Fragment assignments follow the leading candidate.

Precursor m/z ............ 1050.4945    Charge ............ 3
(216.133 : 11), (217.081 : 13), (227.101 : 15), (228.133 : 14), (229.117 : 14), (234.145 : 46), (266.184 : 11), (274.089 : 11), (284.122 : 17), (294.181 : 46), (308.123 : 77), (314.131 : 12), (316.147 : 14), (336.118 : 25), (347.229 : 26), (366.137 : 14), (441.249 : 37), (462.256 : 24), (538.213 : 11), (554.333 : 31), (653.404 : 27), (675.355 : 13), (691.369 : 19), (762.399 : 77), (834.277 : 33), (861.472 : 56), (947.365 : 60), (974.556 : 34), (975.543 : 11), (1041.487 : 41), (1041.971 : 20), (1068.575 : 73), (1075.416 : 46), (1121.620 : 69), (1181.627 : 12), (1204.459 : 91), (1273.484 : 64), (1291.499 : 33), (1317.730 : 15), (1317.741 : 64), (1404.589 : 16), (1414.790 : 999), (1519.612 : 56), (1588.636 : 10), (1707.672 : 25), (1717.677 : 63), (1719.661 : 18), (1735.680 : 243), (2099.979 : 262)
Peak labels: 234.15 [y(2) +SK]; 347.23 [y(3) +I]; 462.26 [y(4) +D]; 762.40 [y(7) +SNV]; 861.47 [y(8) +V]; 974.56 [y(9) +L]; 1121.62 [y(10) +F]; 1317.74 [y(12) +PV]; 1414.79 [y(13) +P]; 336.12 [b(2) +(+57.02)-DY]; 834.28 [b(6)]; 947.37 [b(7) +L]; 1075.42 [b(8) +Q]; 538.21 [b(8)++]; 1204.46 [b(9) +E]; 1291.50 [b(10) +S]; 1404.59 [b(11) +L]; 1519.61 [b(12) +D]; 1735.68 [b(14) +SE]; 216.13 [y(2)-H2O]; 1273.48 [b(10)-H2O]; 1588.64 [b(13)-H2O]; 1717.68 [b(14)-H2O]; 308.12 [a(2)]; 217.08 [internal-ES]; 227.10 [internal-EP]; 229.12 [internal-LD]; 294.18 [internal-PPV]; 441.25 [internal-PPVF]; 554.33 [internal-PPVFL]; 653.40 [internal-PPVFLV]
Rank 1: (+57.02)-DYC(+57.02)SNHLQESLDSEPPVFLVSNVDISK - low; D(+57.02)YC(+57.02)SNHLQESLDSEPPVFLVSNVDISK - very low
The doubt is over which residue is modified.

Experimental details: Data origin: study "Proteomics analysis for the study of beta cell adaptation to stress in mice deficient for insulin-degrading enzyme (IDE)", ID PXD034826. The sample analysed here came from Mus musculus. Recorded for this sample: strain: NOD; material: pancreatic islets. Proteolytic enzyme: trypsin. The spectra were recorded on timsTOF. The peak lists were processed by MaxQuant, which moves fragments of known charge to their 1+ m/z.